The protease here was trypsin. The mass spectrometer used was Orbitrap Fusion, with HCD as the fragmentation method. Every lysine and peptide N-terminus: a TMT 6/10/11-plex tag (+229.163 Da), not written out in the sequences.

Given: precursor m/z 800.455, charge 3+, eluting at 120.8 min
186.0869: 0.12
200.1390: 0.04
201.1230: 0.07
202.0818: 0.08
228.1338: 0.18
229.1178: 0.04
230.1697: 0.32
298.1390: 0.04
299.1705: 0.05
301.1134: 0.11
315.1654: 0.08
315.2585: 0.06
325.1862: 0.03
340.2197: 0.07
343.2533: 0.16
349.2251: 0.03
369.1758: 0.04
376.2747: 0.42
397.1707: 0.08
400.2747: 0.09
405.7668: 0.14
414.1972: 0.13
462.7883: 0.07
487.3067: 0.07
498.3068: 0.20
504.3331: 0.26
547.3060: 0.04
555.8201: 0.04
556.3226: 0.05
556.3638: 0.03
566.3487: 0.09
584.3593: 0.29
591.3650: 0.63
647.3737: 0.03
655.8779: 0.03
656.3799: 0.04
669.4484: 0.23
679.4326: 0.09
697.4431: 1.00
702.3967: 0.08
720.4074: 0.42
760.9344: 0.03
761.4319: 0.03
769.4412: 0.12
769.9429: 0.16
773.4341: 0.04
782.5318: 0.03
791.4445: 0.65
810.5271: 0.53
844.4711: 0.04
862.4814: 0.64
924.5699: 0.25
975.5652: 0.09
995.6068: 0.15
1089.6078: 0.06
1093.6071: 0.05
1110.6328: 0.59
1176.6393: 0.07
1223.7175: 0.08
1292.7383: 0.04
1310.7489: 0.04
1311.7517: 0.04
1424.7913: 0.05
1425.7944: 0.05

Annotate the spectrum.
376.2747 is y(1)+ +K, 504.3331 is y(2)+ +Q, 591.3650 is y(3)+ +S, 720.4074 is y(4)+ +E, 791.4445 is y(5)+ +A, 862.4814 is y(6)+ +A, 975.5652 is y(7)+ +L, 1089.6078 is y(8)+ +N, 1176.6393 is y(9)+ +S, 343.2533 is b(1)+ +I, 400.2747 is b(2)+ +G, 584.3593 is b(4)+ +PS, 697.4431 is b(5)+ +I, 810.5271 is b(6)+ +L, 924.5699 is b(7)+ +N, 995.6068 is b(8)+ +A, 1110.6328 is b(9)+ +D, 1223.7175 is b(10)+ +L, 1310.7489 is b(11)+ +S, 1424.7913 is b(12)+ +N, 487.3067 is y(2)-NH3+, 702.3967 is y(4)-H2O+, 773.4341 is y(5)-H2O+, 844.4711 is y(6)-H2O+, 566.3487 is b(4)-H2O+, 679.4326 is b(5)-H2O+, 1093.6071 is b(9)-NH3+, 1292.7383 is b(11)-H2O+, 315.2585 is a(1)+, 556.3638 is a(4)+, 669.4484 is a(5)+, 782.5318 is a(6)+, 186.0869 is int(NA), 200.1390 is int(LN-CO), 201.1230 is int(SI), 202.0818 is int(SN), 228.1338 is int(LN), 229.1178 is int(DL), 299.1705 is int(LNA), 301.1134 is int(NAD), 315.1654 is int(LSN), 414.1972 is int(LNAD), 230.1697 is tag ion, 1311.7517 is b(11)+ iso1, 1425.7944 is b(12)+ iso1

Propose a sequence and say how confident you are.
IGPSILNADLSNLAAESQK (high, 99%)